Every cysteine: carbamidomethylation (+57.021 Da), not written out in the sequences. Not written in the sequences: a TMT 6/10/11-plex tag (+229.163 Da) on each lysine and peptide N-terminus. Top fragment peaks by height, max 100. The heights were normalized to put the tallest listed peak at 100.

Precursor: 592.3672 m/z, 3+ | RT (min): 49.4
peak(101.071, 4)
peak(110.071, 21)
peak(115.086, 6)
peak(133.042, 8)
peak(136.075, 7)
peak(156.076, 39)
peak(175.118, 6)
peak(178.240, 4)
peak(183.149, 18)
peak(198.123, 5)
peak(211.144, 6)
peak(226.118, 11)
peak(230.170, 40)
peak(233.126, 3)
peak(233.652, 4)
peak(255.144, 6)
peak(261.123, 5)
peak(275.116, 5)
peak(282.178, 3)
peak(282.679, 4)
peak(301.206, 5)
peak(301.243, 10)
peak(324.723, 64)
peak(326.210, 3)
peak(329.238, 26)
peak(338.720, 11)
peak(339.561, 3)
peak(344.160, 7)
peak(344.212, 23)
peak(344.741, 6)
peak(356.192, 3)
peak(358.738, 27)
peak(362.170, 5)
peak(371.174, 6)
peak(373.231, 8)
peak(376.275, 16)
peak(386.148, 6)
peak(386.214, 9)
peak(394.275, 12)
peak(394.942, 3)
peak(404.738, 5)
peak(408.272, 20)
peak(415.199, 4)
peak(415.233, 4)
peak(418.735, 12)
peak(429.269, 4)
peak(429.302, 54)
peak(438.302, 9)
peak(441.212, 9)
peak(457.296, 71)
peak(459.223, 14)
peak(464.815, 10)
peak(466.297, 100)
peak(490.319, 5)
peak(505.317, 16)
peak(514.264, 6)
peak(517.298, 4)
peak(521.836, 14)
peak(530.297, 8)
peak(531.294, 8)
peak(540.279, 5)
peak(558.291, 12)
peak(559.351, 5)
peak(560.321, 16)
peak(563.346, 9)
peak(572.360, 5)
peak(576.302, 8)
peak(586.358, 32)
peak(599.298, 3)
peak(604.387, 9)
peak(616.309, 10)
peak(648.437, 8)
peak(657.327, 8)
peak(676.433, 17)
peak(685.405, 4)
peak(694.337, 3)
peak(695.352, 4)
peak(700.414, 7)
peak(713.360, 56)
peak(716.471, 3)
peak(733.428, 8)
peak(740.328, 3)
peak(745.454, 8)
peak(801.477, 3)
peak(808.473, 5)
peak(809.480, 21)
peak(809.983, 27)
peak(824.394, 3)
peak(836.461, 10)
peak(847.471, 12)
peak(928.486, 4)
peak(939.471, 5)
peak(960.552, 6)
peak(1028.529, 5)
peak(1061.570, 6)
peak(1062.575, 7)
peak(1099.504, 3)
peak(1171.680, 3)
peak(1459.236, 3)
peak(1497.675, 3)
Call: KEVINEVEK
Reliability: firm, 99%
Modifications: only the fixed ones
Precursor error: -0.6 ppm
Explained intensity: 19%
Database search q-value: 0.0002
Protein's organism: Felis catus
Neutral mass: 1774.080 Da
Matched peaks:
230.170 → tag ion
358.738 → b2 2+
376.275 → y1
408.272 → b3 2+
415.233 → y5-H2O 2+
464.815 → b4 2+
505.317 → y2
521.836 → b5 2+
586.358 → b6 2+
604.387 → y3
700.414 → b8 2+
716.471 → b2
733.428 → y4
847.471 → y5
960.552 → y6

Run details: The sample was sourced from Felis catus. The sample: material: kidney cortex. Cleaved with trypsin. Which instrument? Orbitrap Fusion Lumos.